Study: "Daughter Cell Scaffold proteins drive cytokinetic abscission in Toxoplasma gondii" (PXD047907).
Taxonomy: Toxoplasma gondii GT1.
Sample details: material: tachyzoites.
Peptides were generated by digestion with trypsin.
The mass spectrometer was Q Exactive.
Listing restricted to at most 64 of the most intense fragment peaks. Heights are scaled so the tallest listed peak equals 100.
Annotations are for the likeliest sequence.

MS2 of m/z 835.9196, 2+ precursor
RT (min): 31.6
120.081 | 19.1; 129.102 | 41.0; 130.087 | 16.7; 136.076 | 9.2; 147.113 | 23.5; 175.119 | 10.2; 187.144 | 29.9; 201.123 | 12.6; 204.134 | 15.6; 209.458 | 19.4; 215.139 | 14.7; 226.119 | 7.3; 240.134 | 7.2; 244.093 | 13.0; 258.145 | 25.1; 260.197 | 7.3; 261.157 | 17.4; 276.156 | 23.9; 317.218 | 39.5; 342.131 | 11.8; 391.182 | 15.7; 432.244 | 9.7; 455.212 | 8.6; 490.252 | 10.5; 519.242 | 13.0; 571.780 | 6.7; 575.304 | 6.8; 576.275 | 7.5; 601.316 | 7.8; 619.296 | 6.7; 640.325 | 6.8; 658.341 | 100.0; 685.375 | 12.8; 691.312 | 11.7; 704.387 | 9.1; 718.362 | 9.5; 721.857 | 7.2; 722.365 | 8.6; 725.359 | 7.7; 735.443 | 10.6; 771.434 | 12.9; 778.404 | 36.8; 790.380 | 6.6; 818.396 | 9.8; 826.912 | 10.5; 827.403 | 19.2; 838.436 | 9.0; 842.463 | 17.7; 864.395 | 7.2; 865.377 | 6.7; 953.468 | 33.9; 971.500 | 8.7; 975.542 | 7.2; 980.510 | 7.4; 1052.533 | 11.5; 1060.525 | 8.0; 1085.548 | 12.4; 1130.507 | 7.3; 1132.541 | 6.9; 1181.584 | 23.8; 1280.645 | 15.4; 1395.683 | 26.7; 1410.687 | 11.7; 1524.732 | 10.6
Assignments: y(1) +K at 147.113, y(2) +E at 276.156, y(3) +D at 391.182, y(4) +V at 490.252, y(5) +E at 619.296, y(6) +V at 718.362, y(12)²⁺ at 721.857, y(13)²⁺ +L at 778.404, b(6) at 725.359, b(7) +I at 838.436, b(8) +D at 953.468, b(9) +V at 1052.533, b(10) +E at 1181.584, b(11) +V at 1280.645, b(12) +D at 1395.683, b(13) +E at 1524.732, y(1)-H2O at 129.102, y(1)-NH3 at 130.087, y(2)-H2O at 258.145, a(2) at 201.123, parent-H2O²⁺ at 826.912, parent-NH3²⁺ at 827.403, y(12)²⁺ isotope at 722.365
Rank 1: DLPRNEIDVEVDEK (0.99)
Modified residues: none
Theoretical neutral mass: 1669.8159 Da
Explained intensity: 42%
Cleavages seen: 10 of 13
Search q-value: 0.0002
From protein: Hexokinase (HXK, Q969A8)
Location: 285-298
Organism: Toxoplasma gondii
Precursor neutral mass: 1669.825 Da